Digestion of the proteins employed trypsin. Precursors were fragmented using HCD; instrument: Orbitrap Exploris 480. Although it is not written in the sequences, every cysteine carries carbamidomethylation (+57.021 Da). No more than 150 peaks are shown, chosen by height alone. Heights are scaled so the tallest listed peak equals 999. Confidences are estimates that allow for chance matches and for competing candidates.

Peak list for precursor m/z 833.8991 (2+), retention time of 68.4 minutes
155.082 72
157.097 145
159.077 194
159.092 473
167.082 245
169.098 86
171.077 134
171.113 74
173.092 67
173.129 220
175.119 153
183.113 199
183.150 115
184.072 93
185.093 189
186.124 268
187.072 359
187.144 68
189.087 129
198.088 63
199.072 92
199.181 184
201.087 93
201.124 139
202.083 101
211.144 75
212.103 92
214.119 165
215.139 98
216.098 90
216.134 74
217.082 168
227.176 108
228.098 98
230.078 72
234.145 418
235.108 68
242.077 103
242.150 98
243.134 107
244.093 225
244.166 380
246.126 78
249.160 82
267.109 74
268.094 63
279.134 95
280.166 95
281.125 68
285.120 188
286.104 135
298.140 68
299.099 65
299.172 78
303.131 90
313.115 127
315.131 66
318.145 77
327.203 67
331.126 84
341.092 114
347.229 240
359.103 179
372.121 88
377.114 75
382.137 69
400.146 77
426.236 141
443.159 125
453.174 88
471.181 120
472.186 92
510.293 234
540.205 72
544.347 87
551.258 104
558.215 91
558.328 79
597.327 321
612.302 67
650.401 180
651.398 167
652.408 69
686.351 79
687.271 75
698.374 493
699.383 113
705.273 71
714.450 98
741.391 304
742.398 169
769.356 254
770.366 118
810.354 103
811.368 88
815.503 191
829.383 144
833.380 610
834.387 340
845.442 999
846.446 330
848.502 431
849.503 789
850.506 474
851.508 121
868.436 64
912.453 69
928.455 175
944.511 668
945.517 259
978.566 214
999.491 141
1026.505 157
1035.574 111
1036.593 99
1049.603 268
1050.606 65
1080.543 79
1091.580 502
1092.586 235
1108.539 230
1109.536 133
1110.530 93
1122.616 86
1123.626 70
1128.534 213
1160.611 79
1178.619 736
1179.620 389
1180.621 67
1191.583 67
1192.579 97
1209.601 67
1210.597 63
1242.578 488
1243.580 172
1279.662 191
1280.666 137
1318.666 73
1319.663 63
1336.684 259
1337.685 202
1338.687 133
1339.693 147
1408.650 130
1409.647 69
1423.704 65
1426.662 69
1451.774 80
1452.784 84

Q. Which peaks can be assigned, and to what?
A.
| m/z | ion |
|---|---|
| 845.44 | y7 |
| 1178.62 | y10 |
| 944.51 | y8 |
| 1091.58 | y9 |
| 698.37 | y6 |
| 234.15 | y2 |
| 1179.62 | y10 M+1 |
| 187.07 | b2 |
| 846.45 | y7 M+1 |
| 597.33 | y5 |
| 1336.68 | y12 |
| 945.52 | y8 M+1 |
| 347.23 | y3 |
| 1092.59 | y9 M+1 |
| 510.29 | y4 |
| 244.09 | b3 |
| 1337.69 | y12 M+1 |
| 159.08 | a2 |
| 1279.66 | y11 |
| 1339.69 | y12 M+3 |
| 1280.67 | y11 M+1 |
| 1338.69 | y12 M+2 |
| 313.12 | b4-H2O |
| 471.18 | b6-H2O |
| 699.38 | y6 M+1 |
| 202.08 | internal GSG |
| 184.07 | internal GSG-H2O |
| 558.22 | b7-H2O |
| 216.10 | a3 |
| 303.13 | a4 |
| 331.13 | b4 |
| 1160.61 | y10-H2O |
| 216.13 | y2-H2O |
| 1318.67 | y12-H2O |
| 1180.62 | y10 M+2 |
| 1423.70 | y13 |
| 1319.66 | y12-H2O M+1 |

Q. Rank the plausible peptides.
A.
* ADGSGTSFVFTSYLSK (secure)
Probable co-eluting peptide: ESCLEAYTGIVQGLK [z=2] - b2 217.08, b3 377.11, y5 544.35, y7 714.45, y8 815.50, y9 978.57, y10 1049.60, b13 1408.65